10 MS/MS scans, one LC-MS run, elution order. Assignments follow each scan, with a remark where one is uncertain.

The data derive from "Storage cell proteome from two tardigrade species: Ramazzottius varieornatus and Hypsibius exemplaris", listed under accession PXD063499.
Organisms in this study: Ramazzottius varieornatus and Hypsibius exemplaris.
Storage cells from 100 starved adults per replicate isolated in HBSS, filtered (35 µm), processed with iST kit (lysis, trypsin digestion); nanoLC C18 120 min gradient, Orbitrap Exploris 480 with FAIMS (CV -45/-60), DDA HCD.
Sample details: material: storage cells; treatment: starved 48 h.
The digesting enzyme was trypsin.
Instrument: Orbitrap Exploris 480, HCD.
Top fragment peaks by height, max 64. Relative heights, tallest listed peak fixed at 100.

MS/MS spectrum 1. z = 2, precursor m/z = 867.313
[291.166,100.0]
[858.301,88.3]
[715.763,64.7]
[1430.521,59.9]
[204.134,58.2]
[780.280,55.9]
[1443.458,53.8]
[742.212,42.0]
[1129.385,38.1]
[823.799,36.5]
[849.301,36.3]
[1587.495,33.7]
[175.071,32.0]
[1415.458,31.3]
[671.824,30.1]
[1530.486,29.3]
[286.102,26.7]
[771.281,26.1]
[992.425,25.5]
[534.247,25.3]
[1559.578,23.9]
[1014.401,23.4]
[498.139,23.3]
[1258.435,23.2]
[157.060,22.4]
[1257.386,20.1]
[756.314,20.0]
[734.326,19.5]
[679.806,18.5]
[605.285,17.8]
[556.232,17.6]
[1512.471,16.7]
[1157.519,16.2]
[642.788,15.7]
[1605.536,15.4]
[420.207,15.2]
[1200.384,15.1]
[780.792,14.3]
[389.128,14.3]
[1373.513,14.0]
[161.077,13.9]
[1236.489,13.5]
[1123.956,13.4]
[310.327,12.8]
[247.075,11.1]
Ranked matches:
1. SSEGDEDEEEAGGESGK + a sodium ion in place of a proton (+21.982 Da) (site open) (prob. 0.90)
Peak annotations: b2-18 157.060, b2 175.071, y2 204.134, b3-18 286.102, y3 291.166, y4 420.207, b5 498.139, y6 534.247, y7 605.285, y14(2+) 715.763, y8 734.326, b7 742.212, y15-18(2+) 771.281, y15(2+) 780.280, y16(2+) 823.799, prec-18(2+) 858.301, y10 992.425, b11 1200.384, y12 1236.489, b12 1257.386, y13 1373.513, a14 1415.458, y14 1430.521, b14 1443.458, b15-18 1512.471, b15 1530.486, y15 1559.578, b16 1587.495

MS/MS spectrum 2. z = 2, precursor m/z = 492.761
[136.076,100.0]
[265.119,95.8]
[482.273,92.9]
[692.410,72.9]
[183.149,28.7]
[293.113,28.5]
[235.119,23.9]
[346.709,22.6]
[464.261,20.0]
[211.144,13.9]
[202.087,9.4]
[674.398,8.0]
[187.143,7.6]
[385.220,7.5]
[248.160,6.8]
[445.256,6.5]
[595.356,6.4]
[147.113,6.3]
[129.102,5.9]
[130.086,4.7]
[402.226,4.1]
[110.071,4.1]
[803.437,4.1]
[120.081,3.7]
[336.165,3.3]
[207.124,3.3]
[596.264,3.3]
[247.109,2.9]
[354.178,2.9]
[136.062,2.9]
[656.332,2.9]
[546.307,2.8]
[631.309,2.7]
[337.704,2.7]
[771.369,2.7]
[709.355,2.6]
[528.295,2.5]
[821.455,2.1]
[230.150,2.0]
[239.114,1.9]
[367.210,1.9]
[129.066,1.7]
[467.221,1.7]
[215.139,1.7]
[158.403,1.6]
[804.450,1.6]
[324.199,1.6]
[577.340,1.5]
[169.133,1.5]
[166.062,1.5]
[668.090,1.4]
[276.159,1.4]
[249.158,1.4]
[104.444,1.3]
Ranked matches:
1. YEPLPHTK (prob. 0.99)
Theoretical neutral mass: 983.5076 Da | Order taken from the database: none
Peak annotations: H immonium 110.071, y1-18 129.102, y1-17 130.086, Y immonium 136.076, y1 147.113, internal-PL-28 183.149, internal-PH-28 207.124, internal-PL 211.144, y2-18 230.150, internal-PH 235.119, internal-HT 239.114, y2 248.160, a2 265.119, b2 293.113, internal-PHT 336.165, y6-18(2+) 337.704, y6(2+) 346.709, y3-18 367.210, y3 385.220, y7-18(2+) 402.226, internal-PLPH 445.256, y4-18 464.261, y4 482.273, internal-PLPHT 546.307, y5-18 577.340, y5 595.356, y6-18 674.398, y6 692.410, y7-18 803.437, y7 821.455

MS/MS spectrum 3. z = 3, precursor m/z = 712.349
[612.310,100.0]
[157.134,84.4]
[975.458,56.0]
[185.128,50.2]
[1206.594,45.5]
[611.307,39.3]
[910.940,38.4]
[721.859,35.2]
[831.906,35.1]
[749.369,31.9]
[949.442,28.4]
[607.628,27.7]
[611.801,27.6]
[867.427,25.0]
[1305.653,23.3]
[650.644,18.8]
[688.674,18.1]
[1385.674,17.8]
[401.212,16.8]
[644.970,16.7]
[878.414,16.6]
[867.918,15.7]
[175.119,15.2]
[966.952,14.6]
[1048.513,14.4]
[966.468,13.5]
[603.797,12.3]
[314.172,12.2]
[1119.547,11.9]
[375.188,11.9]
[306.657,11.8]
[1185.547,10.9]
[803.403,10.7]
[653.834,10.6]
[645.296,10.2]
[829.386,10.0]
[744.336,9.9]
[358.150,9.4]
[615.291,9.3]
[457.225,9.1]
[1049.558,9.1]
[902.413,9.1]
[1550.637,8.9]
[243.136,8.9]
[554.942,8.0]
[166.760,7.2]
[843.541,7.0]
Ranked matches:
1. ALESAGYHVSAVAEHPNPER via the M+1 peak (prob. 0.99)
Theoretical neutral mass: 2133.0239 Da | Order taken from the database: A1-L2, S4-A5, P16-N17, P18-E19
Peak annotations: a2 157.134, y1 175.119, b2 185.128, internal-LE 243.136, y5(2+) 306.657, b3 314.172, internal-GYH 358.150, y6(2+) 375.188, y3 401.212, y11(2+) 603.797, y17(3+) 607.628, y5 612.310, y18(3+) 650.644, y13(2+) 721.859, y6 749.369, y14(2+) 803.403, b8 829.386, y15(2+) 831.906, b17(2+) 867.427, y7 878.414, y17-17(2+) 902.413, y17(2+) 910.940, y8 949.442, y18-18(2+) 966.468, y18-17(2+) 966.952, y18(2+) 975.458, y9 1048.513, y10 1119.547, y11 1206.594, y12 1305.653, b14 1385.674

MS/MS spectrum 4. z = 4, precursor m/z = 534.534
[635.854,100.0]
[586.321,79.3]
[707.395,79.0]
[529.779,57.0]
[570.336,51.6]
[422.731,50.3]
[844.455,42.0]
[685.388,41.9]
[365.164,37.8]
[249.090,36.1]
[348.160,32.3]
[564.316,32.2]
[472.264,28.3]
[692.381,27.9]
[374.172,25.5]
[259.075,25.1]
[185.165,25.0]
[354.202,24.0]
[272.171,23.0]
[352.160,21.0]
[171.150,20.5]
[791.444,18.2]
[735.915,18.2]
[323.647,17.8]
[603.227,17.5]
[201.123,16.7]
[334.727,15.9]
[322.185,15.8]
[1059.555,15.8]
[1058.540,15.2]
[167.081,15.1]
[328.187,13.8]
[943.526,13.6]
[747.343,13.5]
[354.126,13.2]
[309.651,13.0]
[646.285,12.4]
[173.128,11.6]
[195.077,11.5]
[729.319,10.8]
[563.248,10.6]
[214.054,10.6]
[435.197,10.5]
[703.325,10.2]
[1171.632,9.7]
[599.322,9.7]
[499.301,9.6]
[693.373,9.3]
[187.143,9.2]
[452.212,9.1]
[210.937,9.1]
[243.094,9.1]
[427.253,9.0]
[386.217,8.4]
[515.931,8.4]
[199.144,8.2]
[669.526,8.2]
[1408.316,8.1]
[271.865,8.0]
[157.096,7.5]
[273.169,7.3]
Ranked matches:
1. TM[Oxidation]VSQTTVVIDVHHALNPR via the M+1 peak (prob. 0.99)
Theoretical neutral mass: 2133.1001 Da | Order taken from the database: T1-M2, P18-R19
Peak annotations: internal-VV-28 171.150, internal-TV-28 173.128, internal-VV 199.144, internal-TV 201.123, b2 249.090, y2 272.171, internal-HAL 322.185, internal-VID 328.187, b3 348.160, internal-DVH 352.160, y6(2+) 354.202, y3 386.217, y7(2+) 422.731, internal-VVID 427.253, b4 435.197, y8(2+) 472.264, y4 499.301, y9(2+) 529.779, b5 563.248, y5 570.336, y10(2+) 586.321, y11(2+) 635.854, b6-18 646.285, y12(2+) 685.388, y6 707.395, y13(2+) 735.915, b7-18 747.343, y7 844.455, y8 943.526, y9 1058.540, y10 1171.632

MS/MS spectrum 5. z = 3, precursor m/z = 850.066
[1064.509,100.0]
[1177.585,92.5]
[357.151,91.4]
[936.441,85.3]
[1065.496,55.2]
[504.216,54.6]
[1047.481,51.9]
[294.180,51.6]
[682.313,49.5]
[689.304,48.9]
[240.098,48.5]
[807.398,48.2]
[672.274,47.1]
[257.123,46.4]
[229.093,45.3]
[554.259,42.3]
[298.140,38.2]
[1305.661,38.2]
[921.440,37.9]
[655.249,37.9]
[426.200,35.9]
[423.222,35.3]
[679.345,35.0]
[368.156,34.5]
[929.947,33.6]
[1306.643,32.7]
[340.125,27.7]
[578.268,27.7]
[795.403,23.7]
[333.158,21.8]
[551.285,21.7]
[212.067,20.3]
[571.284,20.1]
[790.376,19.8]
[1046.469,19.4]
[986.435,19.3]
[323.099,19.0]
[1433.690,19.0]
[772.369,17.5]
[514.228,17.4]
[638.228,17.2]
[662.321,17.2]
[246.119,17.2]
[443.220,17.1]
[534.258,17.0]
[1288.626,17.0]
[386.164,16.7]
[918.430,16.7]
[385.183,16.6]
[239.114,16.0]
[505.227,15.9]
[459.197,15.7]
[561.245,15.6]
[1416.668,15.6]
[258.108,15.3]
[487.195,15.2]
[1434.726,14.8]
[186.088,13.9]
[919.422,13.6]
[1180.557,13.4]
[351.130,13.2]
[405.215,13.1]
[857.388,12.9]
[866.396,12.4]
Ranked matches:
1. NNQFGQPAEQQQLQEQQQEFK via the M+1 peak (prob. 0.99)
Theoretical neutral mass: 2546.1786 Da | Order taken from the database: P7-A8, F20-K21
Peak annotations: internal-GQ 186.088, b2-17 212.067, b2 229.093, internal-EQ-18 240.098, internal-QQ 257.123, internal-EQ 258.108, y2 294.180, internal-PAE 298.140, internal-QFG 333.158, b3-17 340.125, b3 357.151, internal-EQQ-18 368.156, internal-QQQ 385.183, internal-EQQ 386.164, y3-18 405.215, y3 423.222, internal-QPAE 426.200, b4-17 487.195, b4 504.216, internal-EQQQ 514.228, y4-17 534.258, y4 551.285, internal-PAEQQ 554.259, b5 561.245, y5-17 662.321, b6-17 672.274, y5 679.345, internal-PAEQQQ 682.313, b6 689.304, y12-18(2+) 772.369, y6-17 790.376, y6 807.398, b8 857.388, y7-18 918.430, y7-17 919.422, y15-17(2+) 921.440, y15(2+) 929.947, y7 936.441, b9 986.435, y8-18 1046.469, y8-17 1047.481, y8 1064.509, y9 1177.585, y10-17 1288.626, y10 1305.661, y11-17 1416.668, y11 1433.690

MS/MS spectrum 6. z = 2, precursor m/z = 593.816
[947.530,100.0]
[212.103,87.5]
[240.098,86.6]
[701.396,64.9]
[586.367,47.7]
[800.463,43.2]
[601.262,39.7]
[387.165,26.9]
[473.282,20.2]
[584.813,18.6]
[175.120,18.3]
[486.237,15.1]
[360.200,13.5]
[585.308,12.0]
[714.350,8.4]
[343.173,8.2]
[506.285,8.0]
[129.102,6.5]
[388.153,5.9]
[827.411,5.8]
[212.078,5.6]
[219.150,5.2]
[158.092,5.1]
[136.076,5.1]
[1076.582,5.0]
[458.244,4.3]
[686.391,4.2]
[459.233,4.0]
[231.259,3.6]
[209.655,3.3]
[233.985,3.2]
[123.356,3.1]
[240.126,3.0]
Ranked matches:
1. QE[Dehydrated]FVDIINAR (prob. 0.80)
Peak annotations: y1-17 158.092, y1 175.120, a2 212.103, b2 240.098, y3-17 343.173, y3 360.200, b3 387.165, a4 458.244, y4 473.282, b4 486.237, prec-18(2+) 584.813, prec-17(2+) 585.308, y5 586.367, b5 601.262, y6 701.396, b6 714.350, y7 800.463, y8 947.530

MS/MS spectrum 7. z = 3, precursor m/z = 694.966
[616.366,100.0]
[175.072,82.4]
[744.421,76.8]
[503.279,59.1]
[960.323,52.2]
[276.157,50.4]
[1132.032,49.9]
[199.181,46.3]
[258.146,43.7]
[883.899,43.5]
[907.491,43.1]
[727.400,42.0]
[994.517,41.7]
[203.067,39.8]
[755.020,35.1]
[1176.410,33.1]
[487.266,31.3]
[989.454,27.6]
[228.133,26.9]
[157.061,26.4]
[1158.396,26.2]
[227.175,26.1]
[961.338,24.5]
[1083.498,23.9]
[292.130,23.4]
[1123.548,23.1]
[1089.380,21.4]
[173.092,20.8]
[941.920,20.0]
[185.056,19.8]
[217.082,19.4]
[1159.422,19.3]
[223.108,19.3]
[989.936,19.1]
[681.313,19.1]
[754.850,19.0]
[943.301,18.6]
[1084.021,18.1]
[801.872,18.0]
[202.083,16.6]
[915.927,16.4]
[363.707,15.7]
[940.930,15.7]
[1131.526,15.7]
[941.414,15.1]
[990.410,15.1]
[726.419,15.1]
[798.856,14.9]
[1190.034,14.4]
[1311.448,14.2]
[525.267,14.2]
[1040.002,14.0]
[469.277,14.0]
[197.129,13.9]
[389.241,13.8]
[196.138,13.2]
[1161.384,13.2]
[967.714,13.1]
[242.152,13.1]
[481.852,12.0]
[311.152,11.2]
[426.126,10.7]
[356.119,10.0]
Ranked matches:
1. DSNGNSFTDESYQINIEK plus a sodium ion in place of a proton (+21.982 Da), site not determined (prob. 0.90)
Peak annotations: a2 175.072, b2-18 185.056, internal-SN 202.083, b2 203.067, internal-ES 217.082, internal-IN 228.133, internal-QI 242.152, y2-18 258.146, y2 276.157, internal-YQ 292.130, b4-18 356.119, y6-18(2+) 363.707, y3 389.241, internal-QINI 469.277, y4 503.279, y5 616.366, y11(2+) 681.313, y6-18 726.419, y6-17 727.400, y6 744.421, y12(2+) 754.850, y15(2+) 883.899, y7 907.491, y16(2+) 940.930, b9-17 943.301, b9 960.323, y8 994.517, b10 1089.380, y9 1123.548, b11-18 1158.396, b11 1176.410

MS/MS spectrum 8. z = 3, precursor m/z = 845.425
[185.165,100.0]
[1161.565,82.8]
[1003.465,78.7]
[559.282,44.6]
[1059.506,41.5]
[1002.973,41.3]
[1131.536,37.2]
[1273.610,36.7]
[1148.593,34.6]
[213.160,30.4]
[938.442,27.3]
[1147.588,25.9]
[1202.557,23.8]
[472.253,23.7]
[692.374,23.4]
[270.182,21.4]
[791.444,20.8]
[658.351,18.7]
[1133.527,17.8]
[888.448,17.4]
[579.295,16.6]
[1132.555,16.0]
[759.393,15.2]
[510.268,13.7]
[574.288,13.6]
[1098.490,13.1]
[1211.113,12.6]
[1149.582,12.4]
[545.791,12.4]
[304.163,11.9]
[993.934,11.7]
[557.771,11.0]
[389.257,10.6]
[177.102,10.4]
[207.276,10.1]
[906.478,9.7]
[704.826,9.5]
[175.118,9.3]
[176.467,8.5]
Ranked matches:
1. HGGLDVLVNNAGIAAQDETVSPAER via the M+1 peak (prob. 0.99)
Theoretical neutral mass: 2532.2568 Da | Order taken from the database: H1-V6, P22-A23
Peak annotations: y1 175.118, internal-VL-28 185.165, internal-VL 213.160, y2 304.163, y4 472.253, b10(2+) 510.268, b11(2+) 545.791, y5 559.282, b12(2+) 574.288, b6 579.295, y6 658.351, b7 692.374, y7 759.393, b8 791.444, y8 888.448, y9 1003.465, y10 1131.536, b12 1147.588, b12+i 1148.593, y23-17(2+) 1161.565, y11 1202.557, y12 1273.610

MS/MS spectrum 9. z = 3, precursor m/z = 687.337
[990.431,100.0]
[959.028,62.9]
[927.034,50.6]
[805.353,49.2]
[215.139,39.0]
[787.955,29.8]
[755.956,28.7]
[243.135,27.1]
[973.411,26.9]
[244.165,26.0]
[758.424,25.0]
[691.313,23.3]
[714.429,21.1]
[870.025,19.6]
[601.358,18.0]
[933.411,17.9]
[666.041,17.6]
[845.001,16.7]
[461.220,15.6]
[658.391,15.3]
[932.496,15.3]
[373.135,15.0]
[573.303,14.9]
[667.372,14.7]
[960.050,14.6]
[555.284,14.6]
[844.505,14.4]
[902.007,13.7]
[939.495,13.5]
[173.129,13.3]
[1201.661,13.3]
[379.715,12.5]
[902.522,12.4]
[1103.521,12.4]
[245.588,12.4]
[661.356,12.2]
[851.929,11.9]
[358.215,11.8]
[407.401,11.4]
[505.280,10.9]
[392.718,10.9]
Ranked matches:
1. LETATGPLSSLGQNTECNPK (prob. 0.90)
Theoretical neutral mass: 2058.9892 Da | Order taken from the database: L1-E2, T3-S10, T15-E16, P19-K20
Peak annotations: a2 215.139, b2 243.135, y2 244.165, y3 358.215, y4 461.220, b6-18 555.284, y6 691.313, y7 805.353, y8 933.411, b10-18 939.495, y9-17 973.411, y9 990.431, y10 1103.521

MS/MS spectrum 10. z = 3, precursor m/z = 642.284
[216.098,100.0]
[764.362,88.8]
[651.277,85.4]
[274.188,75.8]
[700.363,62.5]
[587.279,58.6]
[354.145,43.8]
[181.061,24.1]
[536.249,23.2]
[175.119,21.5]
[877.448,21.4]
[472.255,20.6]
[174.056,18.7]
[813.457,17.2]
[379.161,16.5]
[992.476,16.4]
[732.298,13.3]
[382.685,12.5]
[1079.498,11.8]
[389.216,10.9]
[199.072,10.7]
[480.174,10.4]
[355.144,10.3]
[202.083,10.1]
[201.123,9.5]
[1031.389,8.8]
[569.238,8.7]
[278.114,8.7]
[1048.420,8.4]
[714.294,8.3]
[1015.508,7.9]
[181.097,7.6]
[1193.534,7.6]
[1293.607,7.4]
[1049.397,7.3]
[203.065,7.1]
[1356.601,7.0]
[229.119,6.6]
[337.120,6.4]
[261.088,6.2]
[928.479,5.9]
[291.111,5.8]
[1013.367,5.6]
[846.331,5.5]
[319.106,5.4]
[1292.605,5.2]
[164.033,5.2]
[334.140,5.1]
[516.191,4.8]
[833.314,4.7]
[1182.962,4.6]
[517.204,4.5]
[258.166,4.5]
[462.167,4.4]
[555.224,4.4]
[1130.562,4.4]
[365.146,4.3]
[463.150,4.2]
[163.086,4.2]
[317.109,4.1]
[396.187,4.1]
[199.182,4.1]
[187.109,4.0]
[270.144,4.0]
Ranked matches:
1. SQYW[Trp->Kynurenin]YNSDILDM[Oxidation]DVR (prob. 0.90)
Theoretical neutral mass: 1923.8309 Da | Order taken from the database: S1-Q2
Peak annotations: y1 175.119, b2-17 199.072, internal-DI-28 201.123, internal-NS 202.083, internal-SD 203.065, b2 216.098, internal-DI 229.119, y2 274.188, internal-YN 278.114, internal-NSD 317.109, internal-YW[Trp->Kynurenin] 354.145, internal-YNS 365.146, b3 379.161, y6(2+) 382.685, y3 389.216, y4-64 472.255, internal-YNSD 480.174, y4 536.249, internal-W[Trp->Kynurenin]YNS 555.224, b4 569.238, y5-64 587.279, y5 651.277, y6-64 700.363, b5-18 714.294, b5 732.298, y6 764.362, b6 846.331, y7 877.448, y8-64 928.479, y8 992.476, y9-64 1015.508, b8-17 1031.389, y9 1079.498, y10 1193.534, y11-64 1292.605, y11-64+i 1293.607, y11 1356.601